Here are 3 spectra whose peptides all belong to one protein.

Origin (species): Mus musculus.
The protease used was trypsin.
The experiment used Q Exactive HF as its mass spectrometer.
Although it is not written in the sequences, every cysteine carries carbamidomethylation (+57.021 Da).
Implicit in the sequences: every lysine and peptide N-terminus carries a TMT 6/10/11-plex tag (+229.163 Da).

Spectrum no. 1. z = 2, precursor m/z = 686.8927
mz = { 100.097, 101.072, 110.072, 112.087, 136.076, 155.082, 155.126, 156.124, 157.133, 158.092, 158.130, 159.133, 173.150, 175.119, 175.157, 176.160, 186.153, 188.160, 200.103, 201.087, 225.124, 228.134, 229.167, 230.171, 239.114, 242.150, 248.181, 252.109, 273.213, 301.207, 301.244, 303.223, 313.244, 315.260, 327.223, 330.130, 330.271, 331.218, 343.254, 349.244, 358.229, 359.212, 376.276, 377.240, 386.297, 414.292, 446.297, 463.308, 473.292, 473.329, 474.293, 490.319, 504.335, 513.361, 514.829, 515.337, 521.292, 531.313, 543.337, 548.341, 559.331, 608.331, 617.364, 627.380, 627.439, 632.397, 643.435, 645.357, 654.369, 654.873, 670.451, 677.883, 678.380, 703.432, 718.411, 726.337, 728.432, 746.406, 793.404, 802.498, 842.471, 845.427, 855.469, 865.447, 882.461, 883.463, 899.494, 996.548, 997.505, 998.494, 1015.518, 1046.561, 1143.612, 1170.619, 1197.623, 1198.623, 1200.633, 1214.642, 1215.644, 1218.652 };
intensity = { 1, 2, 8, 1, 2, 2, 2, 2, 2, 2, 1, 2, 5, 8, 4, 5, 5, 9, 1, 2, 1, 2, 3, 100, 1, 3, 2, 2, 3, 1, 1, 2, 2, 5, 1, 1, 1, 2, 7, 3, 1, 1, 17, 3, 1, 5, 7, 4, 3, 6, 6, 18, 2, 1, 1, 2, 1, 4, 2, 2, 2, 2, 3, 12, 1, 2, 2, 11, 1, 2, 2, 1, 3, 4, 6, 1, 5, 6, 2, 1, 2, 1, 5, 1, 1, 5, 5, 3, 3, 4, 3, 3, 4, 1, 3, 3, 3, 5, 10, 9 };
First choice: PFGNTHNK, almost certain, 99%
Fragment ions: 110.072 [immonium H], 230.171 [intact tag], 327.223 [b1], 376.276 [y1], 446.297 [a2], 473.292 [y2-NH3], 474.293 [b2], 490.319 [y2], 531.313 [b3], 617.364 [a4], 627.380 [y3], 645.357 [b4], 677.883 [p-H2O++], 678.380 [p-NH3++], 718.411 [a5], 728.432 [y4], 746.406 [b5], 842.471 [y5], 855.469 [a6], 865.447 [b6-H2O], 882.461 [y6-NH3], 883.463 [b6], 899.494 [y6], 997.505 [b7], 1046.561 [y7]

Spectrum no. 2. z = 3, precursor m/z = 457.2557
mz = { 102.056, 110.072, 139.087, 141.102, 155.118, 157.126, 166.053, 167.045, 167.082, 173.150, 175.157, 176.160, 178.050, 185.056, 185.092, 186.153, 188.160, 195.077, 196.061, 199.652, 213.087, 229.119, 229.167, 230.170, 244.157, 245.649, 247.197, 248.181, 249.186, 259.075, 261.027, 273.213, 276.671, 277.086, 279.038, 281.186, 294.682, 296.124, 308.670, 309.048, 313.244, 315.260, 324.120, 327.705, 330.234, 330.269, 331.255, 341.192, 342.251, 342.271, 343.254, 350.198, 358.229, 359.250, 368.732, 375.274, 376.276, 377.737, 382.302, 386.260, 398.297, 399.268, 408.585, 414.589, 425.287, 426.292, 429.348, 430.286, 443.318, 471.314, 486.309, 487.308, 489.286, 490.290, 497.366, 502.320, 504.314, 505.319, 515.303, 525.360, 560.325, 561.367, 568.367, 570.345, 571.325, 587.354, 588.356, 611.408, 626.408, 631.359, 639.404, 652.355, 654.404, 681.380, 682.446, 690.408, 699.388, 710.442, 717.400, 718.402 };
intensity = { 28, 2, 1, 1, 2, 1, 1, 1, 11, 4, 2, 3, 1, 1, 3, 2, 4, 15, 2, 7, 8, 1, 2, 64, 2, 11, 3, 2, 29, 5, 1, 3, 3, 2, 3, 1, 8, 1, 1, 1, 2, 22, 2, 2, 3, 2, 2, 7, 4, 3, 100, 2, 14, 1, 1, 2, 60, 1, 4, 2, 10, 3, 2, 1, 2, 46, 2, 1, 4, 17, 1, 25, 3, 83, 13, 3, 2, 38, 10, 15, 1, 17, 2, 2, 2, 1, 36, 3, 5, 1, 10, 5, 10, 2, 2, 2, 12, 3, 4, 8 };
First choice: LM(ox)VEM(ox)EK, almost certain, 99%
Fragment ions: 102.056 [immonium E], 229.119 [VE internal], 230.170 [intact tag], 244.157 [y2-H2O++], 259.075 [EM(ox)-H2O internal], 277.086 [EM(ox) internal], 315.260 [a1], 343.254 [b1], 359.250 [y1-NH3], 376.276 [y1], 426.292 [b2-CH4SO], 487.308 [y2-H2O], 490.290 [b2], 505.319 [y2], 525.360 [b3-CH4SO], 561.367 [a3], 588.356 [y3-CH4SO], 652.355 [y3], 654.404 [b4-CH4SO], 690.408 [a4], 717.400 [y4-CH4SO], 718.402 [b4]

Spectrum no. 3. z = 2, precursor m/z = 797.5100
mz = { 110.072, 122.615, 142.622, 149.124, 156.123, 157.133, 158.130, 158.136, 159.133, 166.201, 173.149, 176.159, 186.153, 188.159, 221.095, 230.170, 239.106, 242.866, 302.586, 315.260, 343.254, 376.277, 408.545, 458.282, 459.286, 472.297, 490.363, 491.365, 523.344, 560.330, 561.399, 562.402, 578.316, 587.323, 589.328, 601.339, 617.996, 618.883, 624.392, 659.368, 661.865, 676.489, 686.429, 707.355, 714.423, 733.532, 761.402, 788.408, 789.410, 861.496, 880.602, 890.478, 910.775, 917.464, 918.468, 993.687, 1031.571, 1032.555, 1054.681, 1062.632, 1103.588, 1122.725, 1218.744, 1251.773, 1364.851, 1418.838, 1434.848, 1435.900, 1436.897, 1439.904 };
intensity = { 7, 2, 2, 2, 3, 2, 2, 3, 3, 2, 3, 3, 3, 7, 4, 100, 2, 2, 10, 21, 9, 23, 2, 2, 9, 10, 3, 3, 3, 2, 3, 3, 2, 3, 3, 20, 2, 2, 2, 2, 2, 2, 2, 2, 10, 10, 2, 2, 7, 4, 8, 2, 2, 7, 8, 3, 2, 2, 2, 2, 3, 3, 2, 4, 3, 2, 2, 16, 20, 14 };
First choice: IEEIFKK, highly likely, 90%
Fragment ions: 230.170 [intact tag], 315.260 [a1], 343.254 [b1], 376.277 [y1], 472.297 [b2], 601.339 [b3], 686.429 [a4], 714.423 [b4], 733.532 [y2], 861.496 [b5], 880.602 [y3], 993.687 [y4], 1122.725 [y5], 1218.744 [b6], 1251.773 [y6]

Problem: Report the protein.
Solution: Creatine kinase M-type (Ckm, P07310).

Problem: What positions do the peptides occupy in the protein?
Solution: PFGNTHNK (2-9), IEEIFKK (260-266), LMVEMEK (359-365).

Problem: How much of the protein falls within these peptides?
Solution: Coverage = 22/381 residues = 6%.